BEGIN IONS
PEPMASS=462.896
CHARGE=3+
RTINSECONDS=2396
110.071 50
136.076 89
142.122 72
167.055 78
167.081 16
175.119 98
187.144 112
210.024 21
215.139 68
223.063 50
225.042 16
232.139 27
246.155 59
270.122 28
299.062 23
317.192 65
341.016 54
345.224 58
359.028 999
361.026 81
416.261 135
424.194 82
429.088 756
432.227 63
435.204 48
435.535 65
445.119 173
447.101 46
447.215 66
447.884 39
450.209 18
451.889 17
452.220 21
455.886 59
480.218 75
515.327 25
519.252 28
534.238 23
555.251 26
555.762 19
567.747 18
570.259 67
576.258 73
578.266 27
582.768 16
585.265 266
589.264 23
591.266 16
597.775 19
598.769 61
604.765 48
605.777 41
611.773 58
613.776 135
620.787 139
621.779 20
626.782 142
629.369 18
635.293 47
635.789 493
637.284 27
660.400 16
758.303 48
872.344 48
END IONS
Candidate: HDLNYDNVALGR - probable
Modified residues: none; Explained intensity: 13%; Cleavages seen: 7 of 11; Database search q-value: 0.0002; Taxon: Synechocystis sp.; Order not fixed by the main ion series: H1-N4, Y5-D6
Assigned peaks: y1 at 175.119, y2 at 232.139, y3 at 345.224, y4 at 416.261, y5 at 515.327, y6 at 629.369, b4 at 480.218, b6 at 758.303, b7 at 872.344, b10(2+) at 578.266, b11-18(2+) at 597.775, a4 at 452.220, imm. H at 110.071, imm. Y at 136.076

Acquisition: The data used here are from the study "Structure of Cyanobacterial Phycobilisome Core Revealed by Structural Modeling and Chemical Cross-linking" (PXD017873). The sample analysed here came from Synechocystis sp. PCC 6803 substr. GT-S. The proteins had been digested by trypsin. Spectrometer: Q Exactive HF.